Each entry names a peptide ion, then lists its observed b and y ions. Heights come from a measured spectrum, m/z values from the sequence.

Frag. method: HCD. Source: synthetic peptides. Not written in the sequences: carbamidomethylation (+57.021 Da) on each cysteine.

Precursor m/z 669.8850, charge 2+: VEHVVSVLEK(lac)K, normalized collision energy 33
```
{147.1128, 134} [y1]
{229.1183, 52} [b2]
{347.2289, 600} [y2]
{366.1772, 1000} [b3]
{465.2456, 358} [b4]
{476.2715, 158} [y3]
{555.8295, 532} [y9^2+]
{564.3140, 148} [b5]
{589.3555, 187} [y4]
{620.3508, 65} [y10^2+]
{651.3461, 84} [b6]
{688.4240, 88} [y5]
{750.4145, 48} [b7]
{775.4560, 442} [y6]
{863.4985, 76} [b8]
{874.5244, 890} [y7]
{973.5928, 443} [y8]
{992.5411, 94} [b9]
{1110.6517, 109} [y9]
{1192.6572, 21} [b10]
```

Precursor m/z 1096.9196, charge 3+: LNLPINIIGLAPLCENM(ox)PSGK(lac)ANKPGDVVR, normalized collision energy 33
```
{175.1190, 245} [y1]
{228.1343, 906} [b2]
{274.1874, 65} [y2]
{341.2183, 207} [b3]
{373.2558, 333} [y3]
{438.2711, 575} [b4]
{478.2696, 27} [y9^2+]
{488.2827, 31} [y4]
{545.3042, 53} [y5]
{551.3552, 159} [b5]
{642.3569, 1000} [y6]
{665.3981, 68} [b6]
{698.8808, 79} [y13^2+]
{770.4519, 151} [y7]
{778.4822, 82} [b7]
{829.4200, 21} [y15^2+]
{884.4948, 198} [y8]
{955.5320, 274} [y9]
{1061.6718, 21} [b10]
{1155.6481, 61} [y10]
{1167.6134, 27} [b21^2+]
{1212.6696, 143} [y11]
{1299.7015, 74} [y12]
{1396.7543, 676} [y13]
{1426.2439, 365} [y26^2+]
{1508.2858, 123} [b28^2+]
{1657.8326, 28} [y15]
```

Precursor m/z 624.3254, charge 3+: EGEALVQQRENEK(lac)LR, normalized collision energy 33
```
{175.1190, 338} [y1]
{187.0713, 335} [b2]
{288.2030, 364} [y2]
{316.1139, 227} [b3]
{387.1510, 397} [b4]
{500.2351, 136} [b5]
{508.7778, 105} [y7^2+]
{599.3035, 102} [b6]
{1016.5483, 1000} [y7]
```

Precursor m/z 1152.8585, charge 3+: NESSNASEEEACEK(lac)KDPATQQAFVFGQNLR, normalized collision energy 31
```
{175.1190, 349} [y1]
{244.0928, 1000} [b2]
{288.2030, 151} [y2]
{331.1248, 196} [b3]
{402.2459, 215} [y3]
{417.2350, 23} [y7^2+]
{418.1569, 16} [b4]
{530.3045, 74} [y4]
{532.1998, 178} [b5]
{587.3260, 461} [y5]
{590.3171, 46} [y10^2+]
{603.2369, 425} [b6]
{690.2689, 43} [b7]
{734.3944, 860} [y6]
{788.9152, 217} [y14^2+]
{819.3115, 58} [b8]
{833.4628, 535} [y7]
{846.4286, 205} [y15^2+]
{910.4761, 120} [y16^2+]
{980.5312, 340} [y8]
{1010.5342, 110} [y17^2+]
{1051.5684, 634} [y9]
{1179.6270, 213} [y10]
{1307.6855, 27} [y11]
{1408.7332, 184} [y12]
{1691.8500, 56} [y15]
```

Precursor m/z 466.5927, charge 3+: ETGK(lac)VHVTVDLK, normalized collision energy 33
```
{147.1128, 985} [y1]
{231.0975, 911} [b2]
{260.1969, 1000} [y2]
{375.2238, 113} [y3]
{455.7715, 102} [y8^2+]
{575.3399, 109} [y5]
{674.4083, 207} [y6]
{811.4672, 123} [y7]
```

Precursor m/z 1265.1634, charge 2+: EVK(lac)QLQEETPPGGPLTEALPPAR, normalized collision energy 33
```
{175.1190, 108} [y1]
{343.2088, 66} [y3]
{429.2344, 116} [b3]
{440.2616, 1000} [y4]
{553.3456, 93} [y5]
{557.2930, 85} [b4]
{624.3828, 100} [y6]
{670.3770, 159} [b5]
{686.8828, 106} [y14^2+]
{753.4254, 56} [y7]
{854.4730, 50} [y8]
{1064.6099, 47} [y10]
{1121.6313, 40} [y11]
{1178.6528, 72} [y12]
{1275.7056, 119} [y13]
{1372.7583, 946} [y14]
{1473.8060, 162} [y15]
{1602.8486, 76} [y16]
{1731.8912, 62} [y17]
```

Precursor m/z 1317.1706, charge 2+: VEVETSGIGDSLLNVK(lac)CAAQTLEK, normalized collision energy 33
```
{147.1128, 273} [y1]
{229.1183, 1000} [b2]
{276.1554, 224} [y2]
{328.1867, 177} [b3]
{689.3828, 281} [y6]
{702.3304, 175} [b7]
{760.4199, 160} [y7]
```

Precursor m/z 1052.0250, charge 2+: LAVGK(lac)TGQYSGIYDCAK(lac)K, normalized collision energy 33
```
{147.1128, 341} [y1]
{185.1284, 757} [b2]
{341.2183, 168} [b4]
{347.2289, 1000} [y2]
{418.2660, 302} [y3]
{541.3344, 130} [b5]
{1026.4924, 251} [y8]
```

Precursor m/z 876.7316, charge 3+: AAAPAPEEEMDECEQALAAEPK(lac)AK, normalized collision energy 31
```
{143.0815, 214} [b2]
{147.1128, 103} [y1]
{214.1186, 123} [b3]
{218.1499, 57} [y2]
{258.1630, 19} [y4^2+]
{311.1714, 209} [b4]
{382.2085, 445} [b5]
{418.2660, 35} [y3]
{450.2635, 8} [y8^2+]
{479.2613, 9} [b6]
{515.3188, 1000} [y4]
{608.3038, 57} [b7]
{644.3614, 217} [y5]
{715.3985, 601} [y6]
{737.3464, 42} [b8]
{786.4356, 741} [y7]
{866.3890, 53} [b9]
{899.5197, 378} [y8]
{970.5568, 214} [y9]
{997.4295, 38} [b10]
{1010.9456, 4} [y17^2+]
{1098.6154, 53} [y10]
{1112.4564, 31} [b11]
{1123.9932, 2} [y19^2+]
{1227.6580, 36} [y11]
{1241.4990, 54} [b12]
{1279.0753, 8} [y23^2+]
```

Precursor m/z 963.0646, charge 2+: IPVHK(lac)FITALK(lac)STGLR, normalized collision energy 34
```
{175.1190, 125} [y1]
{211.1441, 159} [b2]
{288.2030, 14} [y2]
{310.2125, 42} [b3]
{345.2245, 31} [y3]
{446.2722, 36} [y4]
{447.2714, 170} [b4]
{533.3042, 86} [y5]
{647.3875, 146} [b5]
{733.4203, 94} [y6]
{739.9325, 14} [y12^2+]
{740.4321, 17} [b12^2+]
{794.4559, 152} [b6]
{808.4620, 413} [y13^2+]
{846.5043, 107} [y7]
{906.5225, 233} [y15^2+]
{907.5400, 77} [b7]
{917.5414, 170} [y8]
{1008.5877, 15} [b8]
{1018.5891, 499} [y9]
{1079.6248, 46} [b9]
{1131.6732, 448} [y10]
{1192.7089, 22} [b10]
{1278.7416, 1000} [y11]
{1392.8250, 23} [b11]
{1478.8577, 628} [y12]
{1479.8569, 409} [b12]
{1615.9166, 182} [y13]
{1714.9850, 110} [y14]
```

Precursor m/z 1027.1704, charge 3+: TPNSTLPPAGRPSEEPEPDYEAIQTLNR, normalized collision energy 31
```
{175.1190, 63} [y1]
{199.1077, 109} [b2]
{289.1619, 14} [y2]
{313.1506, 33} [b3]
{400.1827, 47} [b4]
{501.2303, 102} [b5]
{503.2936, 31} [y4]
{546.7935, 4} [b11^2+]
{554.2933, 18} [y9^2+]
{595.3198, 12} [b12^2+]
{614.3144, 173} [b6]
{631.3522, 15} [y5]
{660.3331, 36} [y11^2+]
{703.3572, 4} [b14^2+]
{767.8784, 10} [b15^2+]
{773.3808, 15} [y13^2+]
{808.4199, 2} [b8]
{815.4734, 21} [y7]
{816.4048, 5} [b16^2+]
{880.9261, 20} [b17^2+]
{936.4785, 3} [b10]
{944.5160, 11} [y8]
{986.9660, 8} [b19^2+]
{994.4658, 11} [y17^2+]
{1101.0271, 31} [y19^2+]
{1107.5793, 45} [y9]
{1136.5457, 16} [y20^2+]
{1185.0720, 74} [y21^2+]
{1225.0795, 74} [b23^2+]
{1233.5984, 1000} [y22^2+]
{1290.1405, 162} [y23^2+]
{1319.6591, 63} [y11]
{1340.6643, 71} [y24^2+]
{1384.1803, 45} [y25^2+]
{1441.2018, 10} [y26^2+]
{1545.7544, 26} [y13]
{1760.8450, 4} [b17]
```

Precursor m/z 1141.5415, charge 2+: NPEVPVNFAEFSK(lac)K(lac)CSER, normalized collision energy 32
```
{175.1190, 171} [y1]
{212.1030, 1000} [b2]
{341.1456, 863} [b3]
{391.1936, 68} [y3]
{440.2140, 602} [b4]
{636.3351, 75} [b6]
{657.8033, 16} [y9^2+]
{766.3750, 46} [b13^2+]
{897.4465, 437} [b8]
{1035.9937, 29} [y16^2+]
{1038.4884, 36} [y7]
{1084.5200, 14} [y17^2+]
{1097.5262, 24} [b10]
{1185.5569, 12} [y8]
{1531.7427, 38} [b13]
{1646.7479, 24} [y12]
```

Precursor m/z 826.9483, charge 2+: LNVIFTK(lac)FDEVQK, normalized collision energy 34
```
{147.1128, 112} [y1]
{228.1343, 1000} [b2]
{275.1714, 59} [y2]
{327.2027, 528} [b3]
{374.2398, 71} [y3]
{383.1925, 57} [y6^2+]
{440.2867, 41} [b4]
{503.2824, 92} [y4]
{618.3093, 88} [y5]
{765.3777, 178} [y6]
{965.4938, 117} [y7]
{1066.5415, 240} [y8]
{1213.6100, 502} [y9]
{1326.6940, 203} [y10]
{1425.7625, 52} [y11]
```